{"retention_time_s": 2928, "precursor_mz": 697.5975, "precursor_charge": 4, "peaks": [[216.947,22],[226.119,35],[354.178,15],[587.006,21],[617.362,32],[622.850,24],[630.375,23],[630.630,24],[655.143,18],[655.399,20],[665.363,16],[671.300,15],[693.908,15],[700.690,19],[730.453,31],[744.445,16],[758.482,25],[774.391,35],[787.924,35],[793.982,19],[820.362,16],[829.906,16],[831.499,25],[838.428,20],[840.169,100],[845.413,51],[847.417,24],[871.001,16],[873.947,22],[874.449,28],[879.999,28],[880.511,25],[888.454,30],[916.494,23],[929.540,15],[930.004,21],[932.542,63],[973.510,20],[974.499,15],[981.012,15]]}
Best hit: STINNGTPQQAQSMAATIKPGDDWKK
Assignment confidence: good
Theoretical neutral mass: 2786.3657 Da; Precursor error: -1.7 ppm; Residues whose order the peaks leave open: S1-T7, P8-Q10, S13-M14, A15-I18, P20-K26
Fragment annotation:
| m/z | ion |
|---|---|
| 354.18 | internal PQQ |
| 665.36 | y12^2+ |
| 671.30 | b7-NH3 |
| 700.69 | y19^3+ |
| 774.39 | y14^2+ |
| 829.91 | y15-NH3^2+ |
| 838.43 | y15^2+ |
| 845.41 | y7 |
| 873.95 | y16^2+ |
| 874.45 | y16^2+ M+1 |
| 973.51 | y8 |

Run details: The sample was sourced from Mus musculus. Sample details: strain: NRAS-mutated mouse melanoma cells; material: cultured melanoma cells; medium: HAM F-12 with 10% fetal bovine serum; extract: anti-ARAF immunoprecipitation, on-bead tryptic digest. enzyme=trypsin. Acquired on Q Exactive HF-X with HCD.